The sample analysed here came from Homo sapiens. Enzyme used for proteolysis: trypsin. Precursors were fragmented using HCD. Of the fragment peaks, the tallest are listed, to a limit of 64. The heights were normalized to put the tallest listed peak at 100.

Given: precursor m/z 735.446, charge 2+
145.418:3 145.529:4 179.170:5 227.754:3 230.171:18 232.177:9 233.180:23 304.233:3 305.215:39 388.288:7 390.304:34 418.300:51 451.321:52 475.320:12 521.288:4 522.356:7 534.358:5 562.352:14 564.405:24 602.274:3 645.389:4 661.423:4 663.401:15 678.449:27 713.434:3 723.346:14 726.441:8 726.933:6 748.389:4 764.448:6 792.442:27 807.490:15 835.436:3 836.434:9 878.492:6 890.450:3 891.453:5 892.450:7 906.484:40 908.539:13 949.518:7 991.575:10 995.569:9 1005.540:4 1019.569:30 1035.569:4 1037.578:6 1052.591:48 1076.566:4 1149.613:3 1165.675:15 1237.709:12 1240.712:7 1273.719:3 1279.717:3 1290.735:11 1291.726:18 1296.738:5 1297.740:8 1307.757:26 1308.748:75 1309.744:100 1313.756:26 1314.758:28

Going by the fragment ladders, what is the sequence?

Precursor m/z 735.446 at 2+ works out to 1468.877 Da neutral mass.

Stepping through the y ions from the C-terminus, beginning from water plus a proton (19.018):
y1 451.321: +432.303 = K(+304.21)
y2 564.405: +113.084 = L/I
y3 678.449: +114.044 = N
y4 807.490: +129.041 = E
y5 908.539: +101.049 = T
y6 995.569: +87.030 = S
y7 1052.591: +57.022 = G
MH+ minus the last y ion: 417.29 = L/I with the terminal +304.21

b ions, from the N-terminus, starting at a proton (1.007):
b1 418.300: +417.293 = L/I with the terminal +304.21
b2 475.320: +57.020 = G
b3 562.352: +87.032 = S
b4 663.401: +101.049 = T
b5 792.442: +129.041 = E
b6 906.484: +114.042 = N
b7 1019.569: +113.085 = L/I
End of the b ladder to MH+ - H2O: 432.31 = K(+304.21)

Match = (+304.21)-IGSTENLK(+304.21), mass (calc.) = 1468.875 Da. The ladders do not distinguish L from I.

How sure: confident, 99%
Peak annotations: {"y1": 451.321, "y2": 564.405, "y3": 678.449, "y4": 807.490, "y5": 908.539, "y6": 995.569, "y7": 1052.591, "b1": 418.300, "b2": 475.320, "b3": 562.352, "b4": 663.401, "b5": 792.442, "b6": 906.484, "b7": 1019.569, "y3-NH3": 661.423, "y7-NH3": 1035.569, "b4-H2O": 645.389, "a1": 390.304, "a3": 534.358, "a5": 764.448, "a6": 878.492, "a7": 991.575, "precursor-H2O^2": 726.441, "precursor-NH3^2": 726.933, "cleaved tag": 305.215}